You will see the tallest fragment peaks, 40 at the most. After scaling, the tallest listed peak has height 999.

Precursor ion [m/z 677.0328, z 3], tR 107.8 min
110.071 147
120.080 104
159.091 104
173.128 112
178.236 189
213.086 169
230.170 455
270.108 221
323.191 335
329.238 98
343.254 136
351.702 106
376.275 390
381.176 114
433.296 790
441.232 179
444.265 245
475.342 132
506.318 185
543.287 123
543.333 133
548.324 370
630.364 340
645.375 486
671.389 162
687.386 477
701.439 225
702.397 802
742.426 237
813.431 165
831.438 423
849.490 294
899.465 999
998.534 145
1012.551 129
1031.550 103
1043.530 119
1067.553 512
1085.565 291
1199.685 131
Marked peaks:
376.275,y1 +K(+229.16)
433.296,y2 +G
548.324,y3 +D
645.375,y4 +P
323.191,y4++
702.397,y5 +G
351.702,y5++
831.438,y6 +E
1031.550,y8 +SI
329.238,b1 +(+229.16)-V
444.265,b2 +D
543.333,b3 +V
630.364,b4 +S
687.386,b5 +G
899.465,b7 +PD
998.534,b8 +V
1085.565,b9 +S
813.431,y6-H2O
1067.553,b9-H2O
213.086,int(PD)
270.108,int(GPD)
230.170,cleaved tag
Likeliest peptide: (+229.16)-VDVSGPDVSIEGPDGK(+229.16)
How sure: 99%
Alternatives: nothing close
Formula: C82[13C]8H147N19[15N]2O31; Theoretical neutral mass: 2028.0781 Da; Precursor mass error: -0.8 ppm; Intensity explained: 74%; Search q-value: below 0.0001; Protein match: AHNAK nucleoprotein (AHNAK, A0ABI8ARF9); Protein's organism: Felis catus; Measured neutral mass: 2028.077 Da
Probable second peptide in the scan: (+229.16)-AIQEAWDQASPEVK(+229.16)/3 at m/z 677.37, with y2 475.342, b4 671.389, y4 701.439, b5 742.426, b7 1043.530

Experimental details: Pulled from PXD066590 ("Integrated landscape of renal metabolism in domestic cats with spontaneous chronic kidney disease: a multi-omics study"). Species: Felis catus. Recorded for this sample: material: kidney cortex. Proteolytic enzyme: trypsin. For these measurements the instrument was Orbitrap Fusion Lumos.